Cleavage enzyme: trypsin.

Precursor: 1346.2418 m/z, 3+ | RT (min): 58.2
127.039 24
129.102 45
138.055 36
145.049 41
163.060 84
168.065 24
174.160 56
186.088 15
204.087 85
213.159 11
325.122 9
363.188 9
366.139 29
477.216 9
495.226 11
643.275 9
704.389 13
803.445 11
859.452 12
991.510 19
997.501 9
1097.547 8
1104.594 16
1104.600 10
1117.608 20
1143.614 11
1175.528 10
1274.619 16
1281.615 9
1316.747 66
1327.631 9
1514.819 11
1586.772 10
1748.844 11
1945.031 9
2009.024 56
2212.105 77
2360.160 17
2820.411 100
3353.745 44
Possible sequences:
#1 FISM(ox)PSN(HexNAc2Hex10)VSNIVDLLDTK selected as M+1, probability 0.90
Mods: oxidation on M4 and an N-glycan of composition HexNAc2Hex10 on N7; Elemental formula: C164H271N23O90S; Share of listed intensity explained: 42%; Bond coverage: 6 of 17; Neutral mass: 4035.704 Da (M+1 peak); Order taken from the database: F1-I2, S3-M4, P5-V8, S9-I11, D13-L15, D16-K18
Explained peaks: 363.19: y3, 704.39: y6, 803.45: y7, 1117.61: y10, 1514.82: y14, 1748.84: y16, 495.23: b4, 129.10: y1-H2O, 477.22: b4-H2O, 138.06: oxonium HexNAc fragment, 168.07: oxonium HexNAc-2H2O, 204.09: oxonium HexNAc, 366.14: oxonium HexHexNAc, 2009.02: Y0, 2212.11: Y1